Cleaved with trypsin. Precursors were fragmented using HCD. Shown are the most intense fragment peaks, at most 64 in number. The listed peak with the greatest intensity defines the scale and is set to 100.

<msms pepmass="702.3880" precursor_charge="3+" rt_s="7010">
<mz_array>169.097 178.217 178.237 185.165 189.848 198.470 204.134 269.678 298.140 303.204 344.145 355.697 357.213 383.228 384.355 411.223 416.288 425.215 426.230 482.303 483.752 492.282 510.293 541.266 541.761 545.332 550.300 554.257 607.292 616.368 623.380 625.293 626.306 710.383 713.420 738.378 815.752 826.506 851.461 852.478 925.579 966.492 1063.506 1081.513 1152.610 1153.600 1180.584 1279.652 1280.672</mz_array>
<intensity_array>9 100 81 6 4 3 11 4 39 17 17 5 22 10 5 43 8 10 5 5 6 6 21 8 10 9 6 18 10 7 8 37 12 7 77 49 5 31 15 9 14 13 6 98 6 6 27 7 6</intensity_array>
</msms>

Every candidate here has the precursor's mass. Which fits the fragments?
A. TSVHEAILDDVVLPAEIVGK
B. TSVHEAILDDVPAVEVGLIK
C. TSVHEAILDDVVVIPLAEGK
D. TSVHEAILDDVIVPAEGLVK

Answer: A
b and y ions matched to peaks: 21 for A, 12 for B, 15 for C and 17 for D.

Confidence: 99%
Fragment matches: 204.134 = y(2), 303.204 = y(3), 416.288 = y(4), 545.332 = y(5), 616.368 = y(6), 713.420 = y(7), 357.213 = y(7)++, 826.506 = y(8), 925.579 = y(9), 425.215 = b(4), 554.257 = b(5), 625.293 = b(6), 738.378 = b(7), 851.461 = b(8), 426.230 = b(8)++, 966.492 = b(9), 483.752 = b(9)++, 1081.513 = b(10), 541.266 = b(10)++, 1180.584 = b(11), 1279.652 = b(12), 607.292 = b(6)-H2O, 1063.506 = b(10)-H2O, 710.383 = a(7), 169.097 = internal PA, 298.140 = internal PAE, 344.145 = internal LDD, 411.223 = internal LPAE, 510.293 = internal PAEIV